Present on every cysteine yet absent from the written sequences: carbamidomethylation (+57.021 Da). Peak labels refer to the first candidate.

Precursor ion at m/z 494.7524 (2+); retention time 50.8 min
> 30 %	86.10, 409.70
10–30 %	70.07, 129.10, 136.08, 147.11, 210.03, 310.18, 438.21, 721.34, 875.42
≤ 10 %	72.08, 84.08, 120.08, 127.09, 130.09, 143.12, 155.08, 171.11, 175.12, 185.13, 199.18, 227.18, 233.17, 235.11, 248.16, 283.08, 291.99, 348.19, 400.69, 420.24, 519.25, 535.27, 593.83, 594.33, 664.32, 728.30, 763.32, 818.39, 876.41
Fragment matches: 147.11 [y1 +K], 248.16 [y2 +T], 420.24 [y4 +TA], 535.27 [y5 +D], 664.32 [y6 +E], 721.34 [y7 +G], 818.39 [y8 +P], 409.70 [y8^2+], 875.42 [y9 +G], 438.21 [y9^2+], 171.11 [b2 +LG], 129.10 [y1-18], 130.09 [y1-17], 400.69 [y8-18^2+], 143.12 [a2], 127.09 [int. GP-28], 155.08 [int. GP], 70.07 [immonium P], 84.08 [immonium K-17], 86.10 [immonium L/I]
What it could be:
- LGPGEDTATK | very strong, 99%
Elemental formula: C41H69N11O17
Calculated monoisotopic mass: 987.4873 Da
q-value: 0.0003
Protein match: Sphingosine-1-phosphate lyase (DPL1, Q05567)
Observed mass: 987.490 Da

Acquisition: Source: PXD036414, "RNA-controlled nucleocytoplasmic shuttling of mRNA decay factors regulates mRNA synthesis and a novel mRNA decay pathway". The analysed material came from Saccharomyces cerevisiae. Recorded for this sample: treatment: anti-FLAG pull-down (bait Xrn1-FLAG); extract: SDS-PAGE in-gel tryptic digest. Protease for the digest: trypsin. The peptide ions were fragmented by HCD; the mass spectrometer was Q Exactive.